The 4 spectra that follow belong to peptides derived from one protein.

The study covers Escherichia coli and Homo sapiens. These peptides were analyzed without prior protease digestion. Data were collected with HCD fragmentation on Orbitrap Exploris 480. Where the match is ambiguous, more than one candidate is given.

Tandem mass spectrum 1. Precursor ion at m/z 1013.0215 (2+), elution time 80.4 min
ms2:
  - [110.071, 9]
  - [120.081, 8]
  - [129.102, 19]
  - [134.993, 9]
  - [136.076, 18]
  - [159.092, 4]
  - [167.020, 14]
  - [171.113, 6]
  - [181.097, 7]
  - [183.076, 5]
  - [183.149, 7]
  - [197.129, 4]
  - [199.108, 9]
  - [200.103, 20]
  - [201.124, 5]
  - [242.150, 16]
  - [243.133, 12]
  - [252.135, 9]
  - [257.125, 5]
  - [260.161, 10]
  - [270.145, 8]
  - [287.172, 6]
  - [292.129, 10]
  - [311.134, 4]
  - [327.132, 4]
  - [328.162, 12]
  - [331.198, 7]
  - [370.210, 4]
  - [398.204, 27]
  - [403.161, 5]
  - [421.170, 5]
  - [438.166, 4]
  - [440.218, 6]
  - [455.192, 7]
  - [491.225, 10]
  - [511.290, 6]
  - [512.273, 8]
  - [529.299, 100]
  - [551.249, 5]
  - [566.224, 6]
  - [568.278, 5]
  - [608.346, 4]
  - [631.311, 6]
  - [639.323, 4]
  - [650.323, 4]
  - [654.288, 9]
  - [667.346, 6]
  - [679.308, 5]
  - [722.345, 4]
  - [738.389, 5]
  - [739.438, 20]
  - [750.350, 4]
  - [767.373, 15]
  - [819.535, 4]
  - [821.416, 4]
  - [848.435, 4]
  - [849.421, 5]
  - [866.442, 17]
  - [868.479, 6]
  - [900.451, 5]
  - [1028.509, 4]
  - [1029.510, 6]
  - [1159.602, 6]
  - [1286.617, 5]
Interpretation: AQQYYLVYQEPIPTAQL
How sure: firm, 99%
Other candidates: none
Fragment assignments:
| m/z | ion |
|---|---|
| 136.076 | imm. Y |
| 171.113 | internal-PT-CO |
| 181.097 | internal-PT-H2O |
| 183.076 | b2-NH3 |
| 199.108 | internal-PT |
| 200.103 | b2 |
| 242.150 | y2-H2O |
| 243.133 | y2-NH3 |
| 252.135 | internal-PTA-H2O |
| 257.125 | internal-QQ |
| 260.161 | y2 |
| 270.145 | internal-PTA |
| 292.129 | internal-QY |
| 311.134 | b3-NH3 |
| 327.132 | internal-YY |
| 328.162 | b3 |
| 331.198 | y3 |
| 398.204 | internal-PTAQ |
| 403.161 | internal-YQE-H2O |
| 421.170 | internal-YQE |
| 440.218 | internal-YYL |
| 455.192 | internal-QYY |
| 491.225 | b4 |
| 511.290 | y5-H2O |
| 512.273 | y5-NH3 |
| 529.299 | y5 |
| 568.278 | internal-QYYL |
| 654.288 | b5 |
| 739.438 | y7 |
| 750.350 | b6-NH3 |
| 767.373 | b6 |
| 848.435 | b7-H2O |
| 849.421 | b7-NH3 |
| 866.442 | b7 |
| 868.479 | y8 |
| 1029.510 | b8 |
| 1159.602 | y10 |
| 1286.617 | b10 |

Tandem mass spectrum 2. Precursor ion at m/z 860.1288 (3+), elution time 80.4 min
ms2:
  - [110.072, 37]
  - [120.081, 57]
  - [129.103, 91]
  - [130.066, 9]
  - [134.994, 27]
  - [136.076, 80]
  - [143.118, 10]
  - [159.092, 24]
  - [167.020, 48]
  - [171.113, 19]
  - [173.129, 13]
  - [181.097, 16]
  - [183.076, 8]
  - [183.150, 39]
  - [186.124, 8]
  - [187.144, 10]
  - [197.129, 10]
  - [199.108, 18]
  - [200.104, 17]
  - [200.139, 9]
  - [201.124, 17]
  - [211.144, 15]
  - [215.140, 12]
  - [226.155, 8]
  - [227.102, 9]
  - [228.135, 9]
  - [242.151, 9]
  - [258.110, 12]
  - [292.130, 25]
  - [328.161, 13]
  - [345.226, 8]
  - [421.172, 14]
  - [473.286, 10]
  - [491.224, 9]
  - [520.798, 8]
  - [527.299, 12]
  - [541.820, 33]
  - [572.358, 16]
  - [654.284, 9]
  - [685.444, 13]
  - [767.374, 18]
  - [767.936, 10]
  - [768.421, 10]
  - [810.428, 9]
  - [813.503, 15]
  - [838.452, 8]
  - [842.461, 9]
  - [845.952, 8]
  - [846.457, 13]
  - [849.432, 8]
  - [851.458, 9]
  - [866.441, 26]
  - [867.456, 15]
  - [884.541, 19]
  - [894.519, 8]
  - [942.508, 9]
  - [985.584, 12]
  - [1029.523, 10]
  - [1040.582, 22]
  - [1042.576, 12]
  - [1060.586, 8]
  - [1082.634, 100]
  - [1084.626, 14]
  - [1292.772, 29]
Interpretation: AQQYYLVYQEPIPTAQLVQRVA
How sure: firm, 99%
Other candidates: none
Fragment assignments:
| m/z | ion |
|---|---|
| 136.076 | imm. Y |
| 171.113 | y2-H2O |
| 183.076 | b2-NH3 |
| 200.104 | b2 |
| 328.161 | b3 |
| 345.226 | y3 |
| 421.172 | internal-YQE |
| 473.286 | y4 |
| 491.224 | b4 |
| 541.820 | y10^2 |
| 572.358 | y5 |
| 654.284 | b5 |
| 685.444 | y6 |
| 767.374 | b6 |
| 813.503 | y7 |
| 838.452 | a7 |
| 866.441 | b7 |
| 884.541 | y8 |
| 985.584 | y9 |
| 1029.523 | b8 |
| 1082.634 | y10 |
| 1292.772 | y12 |

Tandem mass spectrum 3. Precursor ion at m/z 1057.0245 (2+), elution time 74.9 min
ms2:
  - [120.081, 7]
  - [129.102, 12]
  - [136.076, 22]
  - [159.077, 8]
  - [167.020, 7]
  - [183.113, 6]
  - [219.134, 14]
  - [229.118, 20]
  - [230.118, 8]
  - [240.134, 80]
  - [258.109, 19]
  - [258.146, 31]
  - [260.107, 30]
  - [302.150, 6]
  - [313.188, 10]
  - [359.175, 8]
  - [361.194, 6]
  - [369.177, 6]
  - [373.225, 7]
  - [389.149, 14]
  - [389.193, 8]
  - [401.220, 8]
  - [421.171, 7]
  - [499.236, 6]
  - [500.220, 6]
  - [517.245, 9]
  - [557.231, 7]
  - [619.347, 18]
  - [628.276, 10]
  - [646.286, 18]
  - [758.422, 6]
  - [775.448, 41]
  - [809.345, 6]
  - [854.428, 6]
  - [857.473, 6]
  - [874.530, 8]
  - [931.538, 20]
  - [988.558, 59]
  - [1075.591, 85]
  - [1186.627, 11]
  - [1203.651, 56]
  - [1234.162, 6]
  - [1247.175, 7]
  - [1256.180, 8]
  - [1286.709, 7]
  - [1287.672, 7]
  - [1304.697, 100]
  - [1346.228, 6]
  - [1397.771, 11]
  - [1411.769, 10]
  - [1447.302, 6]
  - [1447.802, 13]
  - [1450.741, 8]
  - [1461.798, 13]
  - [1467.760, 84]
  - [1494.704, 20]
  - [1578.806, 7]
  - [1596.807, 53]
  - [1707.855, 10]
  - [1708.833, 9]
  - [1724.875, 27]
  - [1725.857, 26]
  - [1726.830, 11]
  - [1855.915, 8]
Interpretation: ASVMQEYTQSGGVRPFGVSL
How sure: firm, 99%
Other candidates: none
Fragment assignments:
| m/z | ion |
|---|---|
| 120.081 | imm. F |
| 136.076 | imm. Y |
| 159.077 | b2 |
| 219.134 | y2 |
| 240.134 | b3-H2O |
| 258.109 | internal-QE |
| 258.146 | b3 |
| 260.107 | internal-MQ |
| 302.150 | internal-PFG |
| 359.175 | internal-VMQ |
| 389.149 | internal-MQE |
| 401.220 | internal-PFGV |
| 421.171 | internal-QEY |
| 499.236 | b5-H2O |
| 500.220 | b5-NH3 |
| 517.245 | b5 |
| 619.347 | y6 |
| 628.276 | b6-H2O |
| 646.286 | b6 |
| 758.422 | y7-NH3 |
| 775.448 | y7 |
| 809.345 | b7 |
| 854.428 | y16-NH3^2 |
| 931.538 | y9 |
| 988.558 | y10 |
| 1075.591 | y11 |
| 1186.627 | y12-NH3 |
| 1203.651 | y12 |
| 1287.672 | y13-NH3 |
| 1304.697 | y13 |
| 1450.741 | y14-NH3 |
| 1467.760 | y14 |
| 1494.704 | b14 |
| 1578.806 | y15-H2O |
| 1596.807 | y15 |
| 1724.875 | y16 |
| 1855.915 | y17 |

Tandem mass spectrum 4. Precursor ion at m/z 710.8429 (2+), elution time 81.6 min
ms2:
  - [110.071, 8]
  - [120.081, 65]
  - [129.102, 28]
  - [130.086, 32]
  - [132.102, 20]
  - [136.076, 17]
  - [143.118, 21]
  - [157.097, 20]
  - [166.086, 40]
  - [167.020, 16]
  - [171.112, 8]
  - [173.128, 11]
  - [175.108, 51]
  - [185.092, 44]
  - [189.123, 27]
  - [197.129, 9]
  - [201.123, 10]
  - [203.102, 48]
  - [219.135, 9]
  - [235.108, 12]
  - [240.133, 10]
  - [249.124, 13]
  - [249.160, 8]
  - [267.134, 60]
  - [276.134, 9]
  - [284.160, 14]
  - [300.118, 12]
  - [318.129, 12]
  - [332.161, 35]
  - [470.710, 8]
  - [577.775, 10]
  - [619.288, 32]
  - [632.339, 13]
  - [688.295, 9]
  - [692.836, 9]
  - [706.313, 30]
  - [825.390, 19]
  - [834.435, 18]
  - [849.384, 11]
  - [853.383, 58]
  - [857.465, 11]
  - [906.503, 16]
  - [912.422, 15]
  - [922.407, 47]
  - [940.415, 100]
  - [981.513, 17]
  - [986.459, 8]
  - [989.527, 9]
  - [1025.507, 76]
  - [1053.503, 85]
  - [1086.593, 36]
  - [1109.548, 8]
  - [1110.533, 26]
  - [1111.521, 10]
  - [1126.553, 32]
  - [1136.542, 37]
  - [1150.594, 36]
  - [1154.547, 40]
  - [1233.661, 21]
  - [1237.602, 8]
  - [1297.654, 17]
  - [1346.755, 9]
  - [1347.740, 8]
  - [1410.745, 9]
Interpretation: [Acetyl]-AERGYSFSLTTF
How sure: firm, 99%
Other candidates: none
Fragment assignments:
| m/z | ion |
|---|---|
| 120.081 | imm. F |
| 136.076 | imm. Y |
| 166.086 | y1 |
| 173.128 | internal-SL-CO |
| 201.123 | internal-SL |
| 235.108 | internal-SF |
| 249.124 | y2-H2O |
| 267.134 | y2 |
| 470.710 | b8^2 |
| 577.775 | b10^2 |
| 619.288 | b5 |
| 706.313 | b6 |
| 825.390 | a7 |
| 853.383 | b7 |
| 912.422 | a8 |
| 922.407 | b8-H2O |
| 940.415 | b8 |
| 1025.507 | a9 |
| 1053.503 | b9 |
| 1126.553 | a10 |
| 1136.542 | b10-H2O |
| 1154.547 | b10 |
Probably co-isolated: TTDFQKIFPM[Oxidation]GDRLYIGL (3+), giving y1 132.102, y2 189.123, b2 203.102, b3 318.129, b7 834.435, y8 906.503, y10 1150.594, y11 1297.654, y12 1410.745

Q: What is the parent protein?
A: Proteasome subunit alpha type-2 (PSMA2, P25787, Homo sapiens).

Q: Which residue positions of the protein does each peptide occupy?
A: AERGYSFSLTTF (2-13), AQQYYLVYQEPIPTAQL (94-110), AQQYYLVYQEPIPTAQLVQRVA (94-115), ASVMQEYTQSGGVRPFGVSL (115-134).

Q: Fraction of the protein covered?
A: 53/234 residues (23%).